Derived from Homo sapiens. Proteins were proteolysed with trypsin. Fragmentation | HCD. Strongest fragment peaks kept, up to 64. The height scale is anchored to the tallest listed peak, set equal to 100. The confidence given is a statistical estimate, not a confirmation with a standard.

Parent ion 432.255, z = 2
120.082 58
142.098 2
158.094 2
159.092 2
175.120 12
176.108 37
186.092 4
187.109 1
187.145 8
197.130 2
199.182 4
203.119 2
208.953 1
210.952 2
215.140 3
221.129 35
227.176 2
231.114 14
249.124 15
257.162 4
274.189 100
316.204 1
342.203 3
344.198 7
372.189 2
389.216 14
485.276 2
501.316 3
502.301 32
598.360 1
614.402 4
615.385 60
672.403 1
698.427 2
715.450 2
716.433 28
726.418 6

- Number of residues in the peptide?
  Residues: 7.

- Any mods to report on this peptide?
  Yes, this peptide carries deamidation on N5.

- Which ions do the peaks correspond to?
  175.12 is y(1)+ +R; 274.19 is y(2)+ +V; 389.22 is y(3)+ +N(+0.98); 502.30 is y(4)+ +L; 615.39 is y(5)+ +I; 716.43 is y(6)+ +T; 249.12 is b(2)+ +FT; 158.09 is y(1)-NH3+; 257.16 is y(2)-NH3+; 372.19 is y(3)-NH3+; 485.28 is y(4)-NH3+; 598.36 is y(5)-NH3+; 698.43 is y(6)-H2O+; 231.11 is b(2)-H2O+; 344.20 is b(3)-H2O+; 221.13 is a(2)+; 187.15 is int TI-CO; 197.13 is int TI-H2O; 199.18 is int IL-CO; 215.14 is int TI; 227.18 is int IL; 342.20 is int ILN(+0.98); 120.08 is immonium F

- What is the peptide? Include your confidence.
    FTILN(+0.98)VR - high

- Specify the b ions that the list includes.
  b2.

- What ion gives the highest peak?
  The identity of the m/z 274.189 peak is y(2)+: the last 2 residues (VR), charge 1+.